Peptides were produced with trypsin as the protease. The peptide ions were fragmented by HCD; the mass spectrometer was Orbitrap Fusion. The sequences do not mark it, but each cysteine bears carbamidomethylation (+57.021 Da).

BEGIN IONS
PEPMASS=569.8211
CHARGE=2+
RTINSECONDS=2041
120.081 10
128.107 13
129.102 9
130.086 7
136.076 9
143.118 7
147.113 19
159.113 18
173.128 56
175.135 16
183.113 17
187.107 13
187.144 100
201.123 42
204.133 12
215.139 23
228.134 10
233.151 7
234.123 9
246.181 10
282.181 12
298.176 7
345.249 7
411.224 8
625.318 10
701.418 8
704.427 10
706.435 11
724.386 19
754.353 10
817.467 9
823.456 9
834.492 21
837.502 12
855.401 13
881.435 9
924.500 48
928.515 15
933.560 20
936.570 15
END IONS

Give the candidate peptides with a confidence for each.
{"TITVVVDTYK": 0.99}

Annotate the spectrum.
147.113 [y1] | 411.224 [y3] | 625.318 [y5] | 724.386 [y6] | 823.456 [y7] | 924.500 [y8] | 215.139 [b2] | 129.102 [y1-H2O] | 130.086 [y1-NH3] | 298.176 [b3-H2O] | 187.144 [a2] | 136.076 [imm. Y]

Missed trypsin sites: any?
There are none.

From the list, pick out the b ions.
b2.